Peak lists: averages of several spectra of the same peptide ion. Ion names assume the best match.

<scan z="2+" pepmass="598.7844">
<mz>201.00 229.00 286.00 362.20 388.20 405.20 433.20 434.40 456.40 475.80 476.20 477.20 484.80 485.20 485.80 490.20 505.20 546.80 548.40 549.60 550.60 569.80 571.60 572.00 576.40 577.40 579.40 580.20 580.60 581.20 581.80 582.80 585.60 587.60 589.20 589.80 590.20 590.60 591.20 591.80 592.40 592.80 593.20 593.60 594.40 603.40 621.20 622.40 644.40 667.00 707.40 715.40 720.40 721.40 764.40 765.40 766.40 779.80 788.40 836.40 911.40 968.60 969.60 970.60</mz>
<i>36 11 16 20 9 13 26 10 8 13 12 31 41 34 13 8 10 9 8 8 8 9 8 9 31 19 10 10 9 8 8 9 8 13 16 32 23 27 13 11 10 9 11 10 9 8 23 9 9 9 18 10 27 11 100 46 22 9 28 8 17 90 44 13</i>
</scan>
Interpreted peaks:
ion	m/z
a2	201.00
b2	229.00
b3	286.00
y3	362.20
a4	405.20
b4	433.20
b4 iso1	434.40
y8²⁺	456.40
y4	477.20
y9²⁺	484.80
b5	490.20
y5	576.40
parent-H2O²⁺	589.80
b6	621.20
y6	707.40
b7	720.40
b7 iso1	721.40
y7	764.40
y7 iso1	765.40
y8	911.40
y9	968.60
y9 iso1	969.60
First choice: DIGFGMVDSQK
Chance of being right: 0.99
Elemental formula: C51H81N13O18S | Backbone bonds with an ion: 7 of 10 | Stretches of unproven order: D1-I2, S9-K11

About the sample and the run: The origin of the sample is Danio rerio. The peptide ions were fragmented by CID. The fragment scans are low resolution (about ±0.5 m/z).